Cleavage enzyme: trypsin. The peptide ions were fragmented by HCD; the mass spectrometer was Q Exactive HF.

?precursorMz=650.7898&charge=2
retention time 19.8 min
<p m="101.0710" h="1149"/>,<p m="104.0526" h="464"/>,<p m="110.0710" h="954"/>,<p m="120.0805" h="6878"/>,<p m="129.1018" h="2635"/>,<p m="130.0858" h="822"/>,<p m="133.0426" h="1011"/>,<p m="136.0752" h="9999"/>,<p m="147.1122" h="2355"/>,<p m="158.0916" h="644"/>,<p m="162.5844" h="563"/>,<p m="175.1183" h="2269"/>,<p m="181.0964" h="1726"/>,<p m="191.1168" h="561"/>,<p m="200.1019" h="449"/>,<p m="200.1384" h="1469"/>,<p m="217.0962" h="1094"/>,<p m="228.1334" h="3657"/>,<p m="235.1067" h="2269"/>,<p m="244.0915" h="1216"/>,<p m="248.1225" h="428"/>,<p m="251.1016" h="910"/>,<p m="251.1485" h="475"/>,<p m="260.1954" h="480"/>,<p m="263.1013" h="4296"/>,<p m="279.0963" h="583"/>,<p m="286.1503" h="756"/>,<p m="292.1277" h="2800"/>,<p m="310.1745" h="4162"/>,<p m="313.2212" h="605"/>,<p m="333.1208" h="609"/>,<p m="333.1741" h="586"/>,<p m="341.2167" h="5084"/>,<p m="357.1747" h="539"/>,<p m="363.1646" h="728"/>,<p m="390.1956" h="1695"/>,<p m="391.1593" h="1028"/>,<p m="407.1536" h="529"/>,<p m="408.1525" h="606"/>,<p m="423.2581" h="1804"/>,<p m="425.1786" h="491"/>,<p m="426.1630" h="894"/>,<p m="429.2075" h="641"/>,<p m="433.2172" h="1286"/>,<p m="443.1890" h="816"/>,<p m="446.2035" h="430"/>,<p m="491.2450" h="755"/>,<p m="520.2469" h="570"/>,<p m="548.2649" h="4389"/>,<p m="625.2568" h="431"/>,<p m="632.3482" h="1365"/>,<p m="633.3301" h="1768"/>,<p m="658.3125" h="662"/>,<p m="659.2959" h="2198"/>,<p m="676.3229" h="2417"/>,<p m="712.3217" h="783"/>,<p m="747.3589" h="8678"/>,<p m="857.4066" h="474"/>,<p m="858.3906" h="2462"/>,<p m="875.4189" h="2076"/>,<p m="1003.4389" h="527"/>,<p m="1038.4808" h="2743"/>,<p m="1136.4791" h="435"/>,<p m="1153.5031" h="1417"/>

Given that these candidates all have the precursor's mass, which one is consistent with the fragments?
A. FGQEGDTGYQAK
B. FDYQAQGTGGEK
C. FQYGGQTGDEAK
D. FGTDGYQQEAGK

B, peptide FDYQAQGTGGEK.

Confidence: 0.99
Assignments: 101.0710: imm(Q); 120.0805: imm(F); 129.1018: y1-H2O; 130.0858: y1-NH3; 136.0752: imm(Y); 147.1122: y1; 200.1019: int QA; 235.1067: a2; 244.0915: int GGE; 251.1016: int DY-CO; 263.1013: b2; 279.0963: int DY; 292.1277: int YQ; 333.1741: y3; 363.1646: int YQA; 390.1956: y4; 407.1536: int DYQ; 408.1525: b3-H2O; 426.1630: b3; 429.2075: y9-H2O 2+; 491.2450: y5; 548.2649: y6; 625.2568: b5; 658.3125: y7-H2O; 659.2959: y7-NH3; 676.3229: y7; 747.3589: y8; 857.4066: y9-H2O; 858.3906: y9-NH3; 875.4189: y9; 1038.4808: y10; 1153.5031: y11